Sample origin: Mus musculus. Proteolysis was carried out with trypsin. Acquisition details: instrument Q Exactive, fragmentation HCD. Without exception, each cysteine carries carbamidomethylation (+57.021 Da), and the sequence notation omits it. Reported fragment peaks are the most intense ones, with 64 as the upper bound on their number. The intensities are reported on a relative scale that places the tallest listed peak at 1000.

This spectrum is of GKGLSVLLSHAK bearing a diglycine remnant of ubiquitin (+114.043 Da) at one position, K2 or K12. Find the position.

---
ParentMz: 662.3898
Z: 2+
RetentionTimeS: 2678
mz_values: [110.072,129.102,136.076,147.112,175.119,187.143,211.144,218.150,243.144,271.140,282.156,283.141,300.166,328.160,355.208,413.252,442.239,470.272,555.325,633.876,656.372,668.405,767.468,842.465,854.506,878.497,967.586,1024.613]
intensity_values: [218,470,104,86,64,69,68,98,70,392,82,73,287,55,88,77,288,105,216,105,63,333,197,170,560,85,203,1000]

The modification resides on K2; written in full, GK[GG]GLSVLLSHAK. Looking at y6 at 668.405, y8 at 854.506 and y10 at 1024.613, the match is with K2, not with K12.

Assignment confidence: 0.99
Annotation:
- 110.07: Imm-H
- 129.10: y1-18
- 147.11: y1
- 218.15: y2
- 282.16: b2-18
- 283.14: b2-17
- 300.17: b2
- 355.21: y3
- 413.25: internal K[GG]GL
- 442.24: y4
- 470.27: b4
- 555.33: y5
- 633.88: y11(2+)
- 656.37: b6
- 668.41: y6
- 767.47: y7
- 854.51: y8
- 967.59: y9
- 1024.61: y10